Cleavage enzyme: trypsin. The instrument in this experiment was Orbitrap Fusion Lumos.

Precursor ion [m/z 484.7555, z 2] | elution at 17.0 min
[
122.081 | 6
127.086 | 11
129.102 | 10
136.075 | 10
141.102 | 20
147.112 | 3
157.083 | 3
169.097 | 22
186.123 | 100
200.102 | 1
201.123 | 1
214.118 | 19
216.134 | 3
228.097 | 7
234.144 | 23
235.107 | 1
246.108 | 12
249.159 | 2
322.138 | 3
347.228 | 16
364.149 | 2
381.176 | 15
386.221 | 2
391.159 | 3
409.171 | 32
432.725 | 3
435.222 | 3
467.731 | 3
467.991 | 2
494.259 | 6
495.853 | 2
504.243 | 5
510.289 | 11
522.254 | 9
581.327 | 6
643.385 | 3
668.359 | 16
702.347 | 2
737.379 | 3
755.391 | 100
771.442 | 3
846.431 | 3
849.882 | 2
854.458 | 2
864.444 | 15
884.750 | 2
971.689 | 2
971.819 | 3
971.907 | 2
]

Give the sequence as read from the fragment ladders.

The precursor at m/z 484.7555, charge 2+, has a neutral mass of 967.496 Da.

y fragments, read from the C-terminus, starting with one water and one proton (19.018):
y1 147.112: +128.094 = K
y2 234.144: +87.032 = S
y3 347.228: +113.084 = L/I
y4 510.289: +163.061 = Y
y5 581.327: +71.038 = A
y6 668.359: +87.032 = S
y7 755.391: +87.032 = S
y8 854.458: +99.067 = V
The last y ion falls 114.05 short of MH+, which corresponds to N

The peptide matched here is NVSSAYISK; its mass is calculated as 967.497 Da. The steps do not tell L from I, so the letters chosen there are not shown by the ladders.

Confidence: very high
Annotation: {"129.10": "y1-H2O", "136.08": "immonium Y", "147.11": "y1", "186.12": "a2", "201.12": "int(IS)", "214.12": "b2", "216.13": "y2-H2O", "228.10": "int(SSA-H2O)", "234.14": "y2", "235.11": "int(AY)", "246.11": "int(SSA)", "322.14": "int(SAY)", "347.23": "y3", "409.17": "int(SSAY)", "435.22": "int(SAYI)", "510.29": "y4", "581.33": "y5", "668.36": "y6", "737.38": "y7-H2O", "755.39": "y7", "854.46": "y8"}